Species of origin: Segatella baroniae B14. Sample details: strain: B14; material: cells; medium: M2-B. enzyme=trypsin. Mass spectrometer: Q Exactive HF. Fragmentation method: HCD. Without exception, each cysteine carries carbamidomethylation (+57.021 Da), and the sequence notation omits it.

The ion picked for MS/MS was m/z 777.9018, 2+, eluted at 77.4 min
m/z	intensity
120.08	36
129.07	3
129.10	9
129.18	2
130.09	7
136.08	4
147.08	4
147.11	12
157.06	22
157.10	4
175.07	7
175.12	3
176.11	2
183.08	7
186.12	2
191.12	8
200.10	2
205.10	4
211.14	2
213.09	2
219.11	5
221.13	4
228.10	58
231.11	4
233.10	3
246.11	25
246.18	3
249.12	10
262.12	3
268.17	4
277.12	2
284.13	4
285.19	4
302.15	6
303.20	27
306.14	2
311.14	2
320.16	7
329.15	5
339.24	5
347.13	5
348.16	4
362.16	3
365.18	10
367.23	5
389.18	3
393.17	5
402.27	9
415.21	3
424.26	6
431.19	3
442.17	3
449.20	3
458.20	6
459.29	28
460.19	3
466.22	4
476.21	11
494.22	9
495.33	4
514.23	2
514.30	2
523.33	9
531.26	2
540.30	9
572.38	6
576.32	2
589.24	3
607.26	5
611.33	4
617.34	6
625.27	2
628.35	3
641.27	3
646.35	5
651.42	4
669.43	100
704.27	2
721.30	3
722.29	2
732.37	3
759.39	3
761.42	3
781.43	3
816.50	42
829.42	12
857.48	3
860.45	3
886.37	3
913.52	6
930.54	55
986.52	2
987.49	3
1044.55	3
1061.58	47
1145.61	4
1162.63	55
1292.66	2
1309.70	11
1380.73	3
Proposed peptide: SSAFTMNFPLGVGVK [99%]
Mods: none | Theoretical neutral mass: 1553.7912 Da | Share of listed intensity explained: 80% | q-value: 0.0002 | Measured neutral mass: 1553.789 Da | Order not shown by the fragments: none
Fragment ions:
669.43: y7
228.10: b3-H2O
1162.63: y11
930.54: y9
1061.58: y10
816.50: y8
120.08: immonium F
459.29: y5
303.20: y3
246.11: b3
157.06: b2-H2O
147.11: y1
476.21: b5-H2O
1309.70: y12
365.18: a4
249.12: internal-FT
402.27: y4
129.10: y1-H2O
523.33: internal-PLGVGV
191.12: internal-AF-CO
175.07: b2
130.09: y1-NH3
320.16: internal-AFT
913.52: y9-NH3
572.38: y6
302.15: internal-AFT-H2O
424.26: internal-PLGVG
646.35: y12-H2O++
393.17: b4
367.23: internal-PLGV
219.11: internal-AF
607.26: b6-H2O
221.13: internal-FT-CO
157.10: internal-GV
205.10: internal-TM-CO
268.17: internal-PLG
147.08: a2
1145.61: y11-NH3
231.11: internal-FT-H2O
285.19: y3-H2O
233.10: internal-TM
886.37: b8
1044.55: y10-NH3
721.30: b7-H2O
1380.73: y13
262.12: internal-NF
246.18: y2
625.27: b6
1292.66: y12-NH3
211.14: internal-PL
306.14: internal-SAF
722.29: b7-NH3
Further peaks fit a co-eluting peptide: VPTNIGQALQGAAAGVLVSQQDGTPDGNSAIR [z=4] - y1 175.12, y6 617.34, y7 732.37, b8 781.43, y8 829.42, y10 987.49